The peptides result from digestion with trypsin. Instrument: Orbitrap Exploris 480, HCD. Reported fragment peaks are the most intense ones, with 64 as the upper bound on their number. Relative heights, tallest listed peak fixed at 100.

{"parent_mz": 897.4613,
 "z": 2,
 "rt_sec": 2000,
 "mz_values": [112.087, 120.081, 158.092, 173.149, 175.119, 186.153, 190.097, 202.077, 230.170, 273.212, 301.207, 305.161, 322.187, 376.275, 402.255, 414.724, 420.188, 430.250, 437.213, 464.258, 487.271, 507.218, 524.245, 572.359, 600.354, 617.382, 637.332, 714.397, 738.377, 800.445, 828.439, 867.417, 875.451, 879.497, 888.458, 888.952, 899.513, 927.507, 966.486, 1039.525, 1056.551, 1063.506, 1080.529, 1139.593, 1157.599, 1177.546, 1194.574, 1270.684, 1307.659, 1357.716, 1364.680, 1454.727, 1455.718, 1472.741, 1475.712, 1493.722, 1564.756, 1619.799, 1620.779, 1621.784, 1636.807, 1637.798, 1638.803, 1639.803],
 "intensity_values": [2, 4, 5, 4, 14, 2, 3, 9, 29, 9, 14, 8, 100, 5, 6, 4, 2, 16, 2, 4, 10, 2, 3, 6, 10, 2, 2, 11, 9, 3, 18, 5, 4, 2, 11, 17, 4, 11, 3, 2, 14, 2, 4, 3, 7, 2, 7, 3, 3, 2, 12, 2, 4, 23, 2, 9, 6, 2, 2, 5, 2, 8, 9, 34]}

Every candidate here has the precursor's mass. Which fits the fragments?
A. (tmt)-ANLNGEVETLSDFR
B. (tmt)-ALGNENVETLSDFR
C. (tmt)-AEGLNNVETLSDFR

C fits best. Tally of matched b and y ions: 18 for A, 20 for B and 26 for C.

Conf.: firm
Fragment annotation:
| m/z | ion |
|---|---|
| 112.09 | imm(R-NH3) |
| 120.08 | imm(F) |
| 158.09 | y1-NH3 |
| 175.12 | y1 |
| 230.17 | cleaved tag |
| 273.21 | a1 |
| 301.21 | b1 |
| 305.16 | y2-NH3 |
| 322.19 | y2 |
| 402.26 | a2 |
| 420.19 | y3-NH3 |
| 430.25 | b2 |
| 437.21 | y3 |
| 487.27 | b3 |
| 507.22 | y4-NH3 |
| 524.25 | y4 |
| 572.36 | a4 |
| 600.35 | b4 |
| 637.33 | y5 |
| 714.40 | b5 |
| 738.38 | y6 |
| 800.45 | a6 |
| 828.44 | b6 |
| 867.42 | y7 |
| 888.46 | prec-H2O²⁺ |
| 888.95 | prec-NH3²⁺ |
| 899.51 | a7 |
| 927.51 | b7 |
| 966.49 | y8 |
| 1039.53 | b8-NH3 |
| 1056.55 | b8 |
| 1063.51 | y9-NH3 |
| 1080.53 | y9 |
| 1139.59 | b9-H2O |
| 1157.60 | b9 |
| 1177.55 | y10-NH3 |
| 1194.57 | y10 |
| 1270.68 | b10 |
| 1307.66 | y11 |
| 1357.72 | b11 |
| 1364.68 | y12 |
| 1454.73 | b12-H2O |
| 1455.72 | b12-NH3 |
| 1472.74 | b12 |
| 1475.71 | y13-H2O |
| 1493.72 | y13 |
| 1619.80 | b13 |